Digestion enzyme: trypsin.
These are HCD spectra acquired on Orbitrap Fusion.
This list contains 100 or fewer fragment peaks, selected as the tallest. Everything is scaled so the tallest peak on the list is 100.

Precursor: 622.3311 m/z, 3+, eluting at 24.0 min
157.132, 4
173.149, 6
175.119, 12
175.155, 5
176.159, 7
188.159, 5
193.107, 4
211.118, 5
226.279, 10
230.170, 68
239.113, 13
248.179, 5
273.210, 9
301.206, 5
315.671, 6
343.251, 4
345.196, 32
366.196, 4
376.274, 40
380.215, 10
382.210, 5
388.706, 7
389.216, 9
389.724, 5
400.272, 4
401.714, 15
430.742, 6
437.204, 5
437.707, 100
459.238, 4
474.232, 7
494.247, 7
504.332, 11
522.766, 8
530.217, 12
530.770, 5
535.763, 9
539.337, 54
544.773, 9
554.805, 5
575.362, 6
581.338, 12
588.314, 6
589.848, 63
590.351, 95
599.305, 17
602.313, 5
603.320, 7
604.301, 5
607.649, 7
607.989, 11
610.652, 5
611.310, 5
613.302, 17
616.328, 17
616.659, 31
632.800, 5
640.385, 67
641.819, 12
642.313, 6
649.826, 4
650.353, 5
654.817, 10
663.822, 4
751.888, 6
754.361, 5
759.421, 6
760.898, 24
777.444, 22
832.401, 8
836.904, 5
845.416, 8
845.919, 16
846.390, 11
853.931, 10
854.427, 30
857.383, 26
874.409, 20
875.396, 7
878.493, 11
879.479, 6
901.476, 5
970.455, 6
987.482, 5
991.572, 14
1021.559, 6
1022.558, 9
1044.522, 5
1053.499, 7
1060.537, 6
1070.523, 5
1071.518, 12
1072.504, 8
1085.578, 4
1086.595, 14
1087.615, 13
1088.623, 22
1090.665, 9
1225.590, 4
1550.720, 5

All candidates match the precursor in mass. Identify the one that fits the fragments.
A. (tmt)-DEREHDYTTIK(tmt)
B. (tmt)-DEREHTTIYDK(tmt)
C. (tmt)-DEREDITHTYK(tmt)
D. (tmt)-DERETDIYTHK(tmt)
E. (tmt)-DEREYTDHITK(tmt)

Result: C, (tmt)-DEREDITHTYK(tmt). Matches among the b and y ions: 5 for A, 5 for B, 18 for C, 7 for D and 5 for E.

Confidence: 99%
Matched peaks:
TH-CO internal	211.118
intact tag	230.170
TH internal	239.113
b3++	315.671
b1	345.196
y1	376.274
y4-H2O++	380.215
y5-H2O++	430.742
b5++	437.707
b2	474.232
b6++	494.247
ERED internal	530.217
b7-H2O++	535.763
y2	539.337
b7++	544.773
b8-H2O++	604.301
b8++	613.302
p-H2O+++	616.328
p-NH3+++	616.659
y3	640.385
b9-H2O++	654.817
b9++	663.822
y10-H2O++	751.888
y10++	760.898
y4	777.444
b5-NH3	857.383
b5	874.409
y5	878.493
b6-NH3	970.455
b6	987.482
y6	991.572
b7-H2O	1070.523
b7-NH3	1071.518
b8	1225.590